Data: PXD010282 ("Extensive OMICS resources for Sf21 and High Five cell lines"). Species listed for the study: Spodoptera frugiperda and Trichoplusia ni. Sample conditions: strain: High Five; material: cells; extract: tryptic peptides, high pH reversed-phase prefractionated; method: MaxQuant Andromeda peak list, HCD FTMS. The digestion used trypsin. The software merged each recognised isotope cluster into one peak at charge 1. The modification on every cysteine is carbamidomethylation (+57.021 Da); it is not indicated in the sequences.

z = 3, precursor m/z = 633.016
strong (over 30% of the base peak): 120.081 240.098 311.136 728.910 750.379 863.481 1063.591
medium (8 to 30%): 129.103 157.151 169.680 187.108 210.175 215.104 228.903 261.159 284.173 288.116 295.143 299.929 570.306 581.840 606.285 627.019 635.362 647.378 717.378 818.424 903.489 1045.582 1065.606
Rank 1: QQALFFVSILDHTIHK (good)
Modified residues: none
Formula: C89H137N23O23
Explained intensity: 79%
Bonds covered: 7 of 15
Protein match: Regucalcin (LOC113500261, A0A7E5W7X7)
Position in protein: 46-61
Taxon: Trichoplusia ni
Neutral mass: 1896.026 Da
Order not fixed by the main ion series: Q1-L4, S8-I9, H12-I14, H15-K16
Explained peaks: b3-NH3 311.136; imm. F 120.081; y9 1063.591; y7 863.481; b2-NH3 240.098; y12 2+ 728.910; y6 750.379; prec-H2O 3+ 627.019; int FF 295.143; int VS 187.108; y10 2+ 581.840; b6-H2O 717.378; b5-H2O 570.306; y2 284.173; b8-H2O 903.489; y5 635.362; y9-H2O 1045.582; int LF 261.159; y1-H2O 129.103